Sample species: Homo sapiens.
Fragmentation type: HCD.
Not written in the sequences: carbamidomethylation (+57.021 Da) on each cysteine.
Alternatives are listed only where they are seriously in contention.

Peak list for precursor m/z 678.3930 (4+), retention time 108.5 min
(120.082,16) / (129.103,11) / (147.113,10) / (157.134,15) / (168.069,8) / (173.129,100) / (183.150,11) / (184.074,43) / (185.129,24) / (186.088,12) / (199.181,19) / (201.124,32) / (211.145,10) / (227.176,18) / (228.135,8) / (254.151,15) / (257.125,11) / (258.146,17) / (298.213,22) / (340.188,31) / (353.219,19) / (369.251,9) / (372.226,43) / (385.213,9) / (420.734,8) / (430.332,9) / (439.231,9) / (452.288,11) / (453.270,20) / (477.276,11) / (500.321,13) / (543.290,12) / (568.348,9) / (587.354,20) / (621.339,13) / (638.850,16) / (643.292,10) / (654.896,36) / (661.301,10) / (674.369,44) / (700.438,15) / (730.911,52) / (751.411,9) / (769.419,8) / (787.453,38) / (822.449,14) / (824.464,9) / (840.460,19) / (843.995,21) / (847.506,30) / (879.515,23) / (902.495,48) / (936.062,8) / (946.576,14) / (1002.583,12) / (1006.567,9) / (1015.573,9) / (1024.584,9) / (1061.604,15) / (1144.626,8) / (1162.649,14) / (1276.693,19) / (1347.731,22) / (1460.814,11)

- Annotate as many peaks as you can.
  {"120.082": "immonium F", "129.103": "y1-H2O", "147.113": "y1", "157.134": "int(AL-CO)", "173.129": "a2", "185.129": "int(AL)", "186.088": "int(AN)", "199.181": "int(LL-CO)", "201.124": "b2", "227.176": "int(LL)", "257.125": "int(GAGA)", "258.146": "b3", "298.213": "int(LAL)", "369.251": "int(ALAL)", "372.226": "y3", "439.231": "b6-H2O", "500.321": "y4", "587.354": "y5", "638.850": "y11²⁺", "674.369": "y12²⁺", "700.438": "y6", "730.911": "y13²⁺", "751.411": "b10-H2O", "769.419": "b10", "787.453": "y14²⁺", "822.449": "b11-H2O", "840.460": "b11", "843.995": "y15²⁺", "847.506": "y7", "879.515": "y16²⁺", "936.062": "y17²⁺", "946.576": "y8", "1006.567": "b13-H2O", "1024.584": "b13", "1061.604": "y9", "1162.649": "y10", "1276.693": "y11", "1347.731": "y12", "1460.814": "y13"}

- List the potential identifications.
  1) SIGAGALGAAALALLLANTDVFLSKPQK (high)

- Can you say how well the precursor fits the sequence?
  Using the theoretical m/z of 678.3930, one obtains an error of 0.0 ppm.

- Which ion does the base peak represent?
  The peak at m/z 173.129 is the ion a2, which here means the first 2 residues (SI), charge 1+, minus CO.

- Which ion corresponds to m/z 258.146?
  The annotation at m/z 258.146 is b3, which stands for the first 3 residues (SIG), charge 1+.

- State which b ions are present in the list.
  b2, b3, b10, b11 and b13.